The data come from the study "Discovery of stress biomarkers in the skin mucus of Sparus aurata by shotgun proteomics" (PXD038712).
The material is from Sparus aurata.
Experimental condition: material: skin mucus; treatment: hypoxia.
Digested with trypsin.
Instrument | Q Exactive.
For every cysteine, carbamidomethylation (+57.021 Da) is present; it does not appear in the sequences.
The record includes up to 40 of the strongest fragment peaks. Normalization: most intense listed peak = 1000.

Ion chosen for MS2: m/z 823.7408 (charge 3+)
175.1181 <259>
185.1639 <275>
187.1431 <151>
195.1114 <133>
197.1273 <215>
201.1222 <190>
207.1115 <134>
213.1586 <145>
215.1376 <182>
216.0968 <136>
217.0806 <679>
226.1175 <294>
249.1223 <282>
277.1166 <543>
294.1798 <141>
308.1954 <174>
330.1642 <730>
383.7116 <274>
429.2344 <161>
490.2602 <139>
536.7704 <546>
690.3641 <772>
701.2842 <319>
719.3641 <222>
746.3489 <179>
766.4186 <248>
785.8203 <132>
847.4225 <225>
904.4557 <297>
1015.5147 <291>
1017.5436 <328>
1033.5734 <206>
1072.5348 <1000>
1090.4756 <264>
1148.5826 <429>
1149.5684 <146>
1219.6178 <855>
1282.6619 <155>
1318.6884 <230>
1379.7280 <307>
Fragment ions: y4 at 490.2602, y6 at 719.3641, y7 at 847.4225, y9 at 1072.5348, y9^2 at 536.7704, y11 at 1282.6619, y12 at 1379.7280, y12^2 at 690.3641, b2 at 277.1166, b7 at 746.3489, b10 at 1090.4756, a2 at 249.1223, int. GAS at 216.0968, int. PPL at 308.1954
Likeliest peptide: FELPMGASEQPPLPQQTQNQTK - strong, 90%
Error: -0.0 ppm; Matched intensity: 40%; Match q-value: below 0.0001; Species: Sparus aurata; Order taken from the database: F1-E2, L3-A7, S8-Q10, P12-L13, P14-Q15, T17-Q18, N19-K22